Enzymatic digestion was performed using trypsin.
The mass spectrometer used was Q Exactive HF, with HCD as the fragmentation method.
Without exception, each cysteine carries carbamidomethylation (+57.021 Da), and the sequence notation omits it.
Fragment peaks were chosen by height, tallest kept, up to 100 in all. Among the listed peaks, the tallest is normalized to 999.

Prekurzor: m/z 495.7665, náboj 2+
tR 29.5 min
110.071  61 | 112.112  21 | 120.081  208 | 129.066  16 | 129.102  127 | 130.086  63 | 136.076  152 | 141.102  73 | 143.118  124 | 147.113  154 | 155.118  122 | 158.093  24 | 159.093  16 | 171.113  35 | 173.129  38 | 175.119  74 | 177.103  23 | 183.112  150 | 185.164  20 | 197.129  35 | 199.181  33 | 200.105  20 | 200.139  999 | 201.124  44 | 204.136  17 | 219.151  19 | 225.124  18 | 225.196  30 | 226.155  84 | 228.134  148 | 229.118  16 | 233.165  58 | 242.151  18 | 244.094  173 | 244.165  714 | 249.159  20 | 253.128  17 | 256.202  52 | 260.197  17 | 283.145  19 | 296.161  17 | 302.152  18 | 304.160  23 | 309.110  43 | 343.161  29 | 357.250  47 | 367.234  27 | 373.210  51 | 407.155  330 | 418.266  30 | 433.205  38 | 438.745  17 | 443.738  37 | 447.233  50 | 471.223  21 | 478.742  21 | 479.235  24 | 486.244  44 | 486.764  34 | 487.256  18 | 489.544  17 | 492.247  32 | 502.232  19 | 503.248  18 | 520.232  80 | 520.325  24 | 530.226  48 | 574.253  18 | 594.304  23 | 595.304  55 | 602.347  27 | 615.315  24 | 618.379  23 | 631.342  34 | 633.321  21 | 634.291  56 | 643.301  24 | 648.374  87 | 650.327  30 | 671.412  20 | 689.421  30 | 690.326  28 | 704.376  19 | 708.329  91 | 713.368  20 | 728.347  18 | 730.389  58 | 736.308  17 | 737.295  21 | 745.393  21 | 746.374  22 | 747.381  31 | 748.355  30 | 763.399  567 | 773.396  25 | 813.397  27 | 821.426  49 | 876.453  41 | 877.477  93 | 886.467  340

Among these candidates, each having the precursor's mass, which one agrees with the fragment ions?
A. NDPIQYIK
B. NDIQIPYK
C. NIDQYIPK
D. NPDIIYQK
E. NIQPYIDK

Choice C (NIDQYIPK).

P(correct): 99%
Annotation:
mz,ion
129.102,y1-18
130.086,y1-17
136.076,Y immonium
147.113,y1
200.139,a2
201.124,ID-28 internal
226.155,y2-18
228.134,b2
229.118,ID internal
244.094,DQ internal
244.165,y2
343.161,b3
357.250,y3
407.155,DQY internal
438.745,y7^2
471.223,b4
486.764,precursor-18^2
487.256,precursor-17^2
631.342,y5-17
648.374,y5
745.393,y6-18
746.374,y6-17
763.399,y6